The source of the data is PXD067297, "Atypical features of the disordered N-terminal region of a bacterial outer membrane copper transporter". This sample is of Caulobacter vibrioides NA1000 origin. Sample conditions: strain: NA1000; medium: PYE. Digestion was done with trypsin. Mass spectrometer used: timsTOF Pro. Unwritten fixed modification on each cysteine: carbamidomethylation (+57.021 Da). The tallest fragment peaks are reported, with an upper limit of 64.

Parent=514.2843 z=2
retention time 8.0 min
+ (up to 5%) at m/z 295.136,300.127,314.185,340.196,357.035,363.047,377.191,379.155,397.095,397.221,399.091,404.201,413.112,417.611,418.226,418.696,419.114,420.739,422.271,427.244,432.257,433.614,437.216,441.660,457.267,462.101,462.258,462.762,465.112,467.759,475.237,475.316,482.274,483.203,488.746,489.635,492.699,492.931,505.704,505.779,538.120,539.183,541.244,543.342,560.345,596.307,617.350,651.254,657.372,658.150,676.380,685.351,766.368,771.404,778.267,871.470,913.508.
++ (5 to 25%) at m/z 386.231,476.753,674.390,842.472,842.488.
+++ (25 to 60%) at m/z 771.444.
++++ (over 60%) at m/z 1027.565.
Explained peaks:
mz,ion
432.257,y4
560.345,y5 +K
674.390,y6 +N
771.444,y7 +P
386.231,y7²⁺
842.488,y8 +A
913.508,y9 +A
457.267,y9²⁺
596.307,b6
657.372,y6-NH3
418.226,b9-H2O²⁺
505.779,parent-NH3²⁺
1027.565,parent
340.196,internal-PNK
Putative IDs:
  NAAPNKAVSR - confident, 99%
Intensity explained: 57%
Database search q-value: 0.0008
Species: Caulobacter vibrioides
Measured neutral mass: 1026.554 Da